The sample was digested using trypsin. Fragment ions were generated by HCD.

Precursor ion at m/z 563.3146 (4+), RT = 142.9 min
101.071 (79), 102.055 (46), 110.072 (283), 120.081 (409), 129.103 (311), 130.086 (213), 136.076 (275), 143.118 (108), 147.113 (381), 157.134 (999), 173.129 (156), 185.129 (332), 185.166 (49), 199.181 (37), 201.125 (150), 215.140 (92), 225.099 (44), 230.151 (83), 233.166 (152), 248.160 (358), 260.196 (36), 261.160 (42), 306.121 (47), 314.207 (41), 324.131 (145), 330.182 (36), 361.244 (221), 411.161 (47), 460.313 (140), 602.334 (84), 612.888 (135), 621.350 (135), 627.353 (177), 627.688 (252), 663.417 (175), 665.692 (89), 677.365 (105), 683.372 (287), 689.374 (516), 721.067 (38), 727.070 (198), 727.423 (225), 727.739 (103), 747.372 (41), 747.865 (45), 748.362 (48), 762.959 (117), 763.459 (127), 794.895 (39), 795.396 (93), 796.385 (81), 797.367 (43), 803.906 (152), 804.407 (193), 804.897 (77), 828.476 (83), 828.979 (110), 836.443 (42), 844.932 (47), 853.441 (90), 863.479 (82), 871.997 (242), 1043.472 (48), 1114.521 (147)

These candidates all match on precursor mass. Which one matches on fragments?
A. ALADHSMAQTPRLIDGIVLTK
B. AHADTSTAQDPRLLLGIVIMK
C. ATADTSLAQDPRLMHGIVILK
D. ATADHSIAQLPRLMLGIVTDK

Best fit: A

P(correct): 99%
Fragment ions: y1 = 147.113 | y2 = 248.160 | y3 = 361.244 | y4 = 460.313 | y11^2 = 612.888 | y12^2 = 663.417 | y14^2 = 762.959 | y15^2 = 828.476 | y16^2 = 871.997 | y17^3 = 627.353 | y18^3 = 665.692 | y19^3 = 689.374 | y20^3 = 727.070 | b2 = 185.129 | b8 = 797.367 | y1-H2O = 129.103 | y1-NH3 = 130.086 | y2-H2O = 230.151 | y16-NH3^2 = 863.479 | a2 = 157.134 | internal LT = 215.140 | internal HS = 225.099 | internal VLT = 314.207 | internal ADH = 324.131 | internal ADHS = 411.161 | Q immonium = 101.071 | H immonium = 110.072 | y17^3 13C = 627.688 | y14^2 13C = 763.459 | y15^2 13C = 828.979